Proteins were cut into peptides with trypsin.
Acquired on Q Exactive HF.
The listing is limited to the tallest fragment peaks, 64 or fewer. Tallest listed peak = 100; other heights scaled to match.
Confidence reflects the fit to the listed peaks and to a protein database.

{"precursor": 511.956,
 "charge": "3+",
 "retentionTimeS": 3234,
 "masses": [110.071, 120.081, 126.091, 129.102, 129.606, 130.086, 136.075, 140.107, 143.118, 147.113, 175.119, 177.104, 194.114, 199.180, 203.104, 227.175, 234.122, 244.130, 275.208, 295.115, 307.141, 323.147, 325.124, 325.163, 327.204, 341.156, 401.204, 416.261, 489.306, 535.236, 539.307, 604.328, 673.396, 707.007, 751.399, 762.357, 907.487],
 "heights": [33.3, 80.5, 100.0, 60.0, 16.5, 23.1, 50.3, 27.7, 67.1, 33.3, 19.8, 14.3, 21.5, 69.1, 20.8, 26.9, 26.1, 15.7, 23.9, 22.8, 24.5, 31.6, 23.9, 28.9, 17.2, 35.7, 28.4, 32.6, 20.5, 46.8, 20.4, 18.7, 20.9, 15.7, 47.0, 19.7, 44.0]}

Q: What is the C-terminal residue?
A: Lysine, written K.

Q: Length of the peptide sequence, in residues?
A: The peptide has 13 residues.

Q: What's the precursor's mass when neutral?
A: By the relation M = (m/z − 1.00728) × 3, M is 1532.846 Da.

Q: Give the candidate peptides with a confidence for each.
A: IITEK[Acetyl]GVFDVDKK (99%)

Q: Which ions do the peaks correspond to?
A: 147.113 (y1) | 275.208 (y2) | 489.306 (y4) | 604.328 (y5) | 751.399 (y6) | 907.487 (y8) | 539.307 (y9^2) | 227.175 (b2) | 129.102 (y1-H2O) | 130.086 (y1-NH3) | 199.180 (a2) | 327.204 (internal-K[Acetyl]GV) | 401.204 (internal-TEK[Acetyl]) | 120.081 (Imm-F) | 126.091 (Imm-K(ac)-NH3) | 143.118 (Imm-K(ac))

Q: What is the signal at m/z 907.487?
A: The peak at m/z 907.487 belongs to y8, i.e. the last 8 residues (GVFDVDKK), charge 1+.